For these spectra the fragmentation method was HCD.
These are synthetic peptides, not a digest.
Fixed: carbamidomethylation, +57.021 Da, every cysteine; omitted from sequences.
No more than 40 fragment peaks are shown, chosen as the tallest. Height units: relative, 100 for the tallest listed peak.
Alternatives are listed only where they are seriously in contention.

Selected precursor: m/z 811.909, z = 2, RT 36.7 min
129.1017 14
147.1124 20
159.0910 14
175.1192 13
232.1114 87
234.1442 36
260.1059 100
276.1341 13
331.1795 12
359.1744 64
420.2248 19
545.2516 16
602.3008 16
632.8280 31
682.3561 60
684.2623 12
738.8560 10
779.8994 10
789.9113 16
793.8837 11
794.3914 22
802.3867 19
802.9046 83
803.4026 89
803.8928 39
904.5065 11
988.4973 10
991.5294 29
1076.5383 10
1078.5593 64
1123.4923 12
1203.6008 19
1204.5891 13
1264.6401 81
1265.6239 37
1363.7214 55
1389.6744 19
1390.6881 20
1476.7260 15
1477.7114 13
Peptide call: CVVWSSLRNTWSK [0.99]
Modifications: only the fixed ones
Chemical formula: C72H111N21O20S
Precursor neutral mass: 1621.803 Da
Order not shown by the fragments: C1-V2, L7-R8, N9-T10
Peak identities: 129.1017 is y1-H2O+, 147.1124 is y1+, 159.0910 is W immonium, 232.1114 is a2+, 234.1442 is y2+, 260.1059 is b2+, 331.1795 is a3+, 359.1744 is b3+, 420.2248 is y3+, 545.2516 is b4+, 602.3008 is b10++, 632.8280 is y10++, 682.3561 is y11++, 738.8560 is b12++, 802.9046 is precursor-H2O++, 803.4026 is precursor-NH3++, 904.5065 is y7+, 988.4973 is b8+, 991.5294 is y8+, 1078.5593 is y9+, 1203.6008 is b10+, 1264.6401 is y10+, 1363.7214 is y11+, 1389.6744 is b11+, 1390.6881 is b11+ iso1, 1476.7260 is b12+